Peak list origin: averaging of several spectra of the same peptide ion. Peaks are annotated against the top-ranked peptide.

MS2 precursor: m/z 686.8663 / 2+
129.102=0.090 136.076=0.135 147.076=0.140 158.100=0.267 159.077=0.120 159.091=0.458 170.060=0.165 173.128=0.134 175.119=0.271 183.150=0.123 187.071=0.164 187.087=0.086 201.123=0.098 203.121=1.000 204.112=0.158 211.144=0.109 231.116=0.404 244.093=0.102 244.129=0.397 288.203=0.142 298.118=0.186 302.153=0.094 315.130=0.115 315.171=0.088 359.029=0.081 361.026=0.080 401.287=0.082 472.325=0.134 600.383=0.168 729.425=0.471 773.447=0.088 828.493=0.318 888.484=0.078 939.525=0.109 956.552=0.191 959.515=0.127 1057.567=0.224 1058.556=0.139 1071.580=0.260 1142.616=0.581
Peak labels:
175.119,y1
288.203,y2
401.287,y3
472.325,y4
600.383,y5
729.425,y6
828.493,y7
956.552,y8
1071.580,y9
1142.616,y10
231.116,b2
302.153,b3
939.525,y8-NH3
203.121,a2
159.077,internal-AD-CO
187.071,internal-AD
244.093,internal-DQ
315.130,internal-ADQ
Possible identities:
1. MVADQVEQAILR 0.99
Chemical formula: C58H101N17O19S
Theoretical neutral mass: 1371.7180 Da

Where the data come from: The sample analysed here came from Escherichia coli. Which fragmentation method? HCD.